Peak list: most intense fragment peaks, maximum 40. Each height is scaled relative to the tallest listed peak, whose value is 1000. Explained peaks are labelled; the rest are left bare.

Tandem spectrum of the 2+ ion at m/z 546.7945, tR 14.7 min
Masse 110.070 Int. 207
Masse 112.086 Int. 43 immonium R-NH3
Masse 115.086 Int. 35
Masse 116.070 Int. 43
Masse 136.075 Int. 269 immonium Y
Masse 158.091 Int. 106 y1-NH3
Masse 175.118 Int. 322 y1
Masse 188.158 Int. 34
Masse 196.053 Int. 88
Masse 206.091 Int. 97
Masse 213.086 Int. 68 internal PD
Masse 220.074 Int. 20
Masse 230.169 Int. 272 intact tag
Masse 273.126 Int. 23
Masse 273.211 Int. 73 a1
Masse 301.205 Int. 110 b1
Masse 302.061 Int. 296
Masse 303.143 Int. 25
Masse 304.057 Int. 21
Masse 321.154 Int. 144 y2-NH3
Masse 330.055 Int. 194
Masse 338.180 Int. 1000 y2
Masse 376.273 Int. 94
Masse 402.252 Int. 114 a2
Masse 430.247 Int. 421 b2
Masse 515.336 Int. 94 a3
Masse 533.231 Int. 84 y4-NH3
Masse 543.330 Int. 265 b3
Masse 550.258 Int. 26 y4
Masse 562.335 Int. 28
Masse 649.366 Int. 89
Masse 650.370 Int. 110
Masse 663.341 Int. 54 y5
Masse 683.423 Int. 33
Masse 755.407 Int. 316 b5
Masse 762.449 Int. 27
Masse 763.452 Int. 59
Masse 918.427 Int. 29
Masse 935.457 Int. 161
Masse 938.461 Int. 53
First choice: (tmt)-AELPDYR - 99%
Modifications: a TMT 6/10/11-plex tag on the N-terminus
Chemical formula: C46[13C]4H78N11[15N]O15
Theoretical neutral mass: 1091.5814 Da
Precursor mass error: -6.4 ppm
Bond coverage: 5 of 6

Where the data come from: The enzyme used for digestion was trypsin. The data were collected using HCD fragmentation.